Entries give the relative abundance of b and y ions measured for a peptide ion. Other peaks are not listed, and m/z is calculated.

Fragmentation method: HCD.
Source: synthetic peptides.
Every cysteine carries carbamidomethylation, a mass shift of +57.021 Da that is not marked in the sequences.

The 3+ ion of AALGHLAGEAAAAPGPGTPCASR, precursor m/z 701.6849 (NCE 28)
143.081 1 b_2
295.639 1 y_5++
313.187 3 b_4
410.719 6 b_9++
423.200 35 y_8++
446.238 38 b_10++
450.246 4 b_5
451.711 8 y_9++
481.756 35 b_11++
500.237 85 y_10++
517.275 12 b_12++
535.756 10 y_11++
563.330 7 b_6
590.271 24 y_5
634.367 8 b_7
678.357 1 b_16++
691.319 1 y_6
748.341 6 y_7
820.431 13 b_9
845.393 26 y_8
891.468 26 b_10
902.415 22 y_9
962.505 25 b_11
999.468 100 y_10
1033.542 25 b_12
1070.505 5 y_11
1104.580 36 b_13
1141.542 1 y_12

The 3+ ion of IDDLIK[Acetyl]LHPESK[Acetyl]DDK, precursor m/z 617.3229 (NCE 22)
147.113 1 y_1
229.118 22 b_2
262.140 1 y_2
344.145 15 b_3
457.229 9 b_4
499.233 4 y_8++
555.775 7 y_9++
570.313 2 b_5
640.828 34 y_10++
697.370 56 y_11++
753.912 17 y_12++
794.914 1 b_13++
811.425 100 y_13++
860.400 6 y_7
868.939 81 y_14++
997.458 1 y_8

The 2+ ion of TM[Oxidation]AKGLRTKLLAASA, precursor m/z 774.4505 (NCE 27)
177.087 4 y_2
248.124 2 y_3
249.090 9 b_2
319.161 2 y_4
320.127 6 b_3
432.245 4 y_5
502.289 4 b_9++
545.329 2 y_6
558.832 6 b_10++
615.374 33 b_11++
650.409 7 y_13++
650.892 52 b_12++
686.411 100 b_13++
729.927 59 b_14++
1003.572 6 b_9
1100.679 7 y_11
1116.656 6 b_10
1229.740 6 b_11
1299.811 4 y_13
1300.777 2 b_12